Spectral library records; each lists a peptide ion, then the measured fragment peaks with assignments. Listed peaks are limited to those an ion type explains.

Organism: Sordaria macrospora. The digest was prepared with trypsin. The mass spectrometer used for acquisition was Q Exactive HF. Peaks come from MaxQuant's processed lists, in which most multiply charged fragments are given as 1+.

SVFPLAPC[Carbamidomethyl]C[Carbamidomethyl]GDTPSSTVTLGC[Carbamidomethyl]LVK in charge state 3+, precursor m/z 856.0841
183.149 <1316> int. PL-CO
187.108 <2188> b2
211.144 <1750> int. PL
258.090 <1454> int. PC[Carbamidomethyl]
282.181 <3081> int. PLA
331.143 <1002> int. LGC[Carbamidomethyl]
334.176 <1333> b3
358.211 <758> int. FPL
429.248 <968> int. FPLA
431.231 <930> b4
519.298 <1064> y4
576.318 <5508> y5
587.357 <1074> a6
590.170 <3721> int. PC[Carbamidomethyl]C[Carbamidomethyl]GD
597.342 <2095> b6-H2O
615.352 <3838> b6
689.401 <2401> y6
691.217 <2494> int. PC[Carbamidomethyl]C[Carbamidomethyl]GDT
790.450 <9385> y7
889.521 <3262> y8
990.572 <2118> y9
1077.598 <2603> y10
1117.029 <932> y21(2+)
1164.639 <1671> y11
1261.685 <10000> y12
1305.561 <1344> b12
1362.739 <776> y13
1933.883 <2109> y18-H2O
1951.895 <5254> y18
Chance of being right: 99%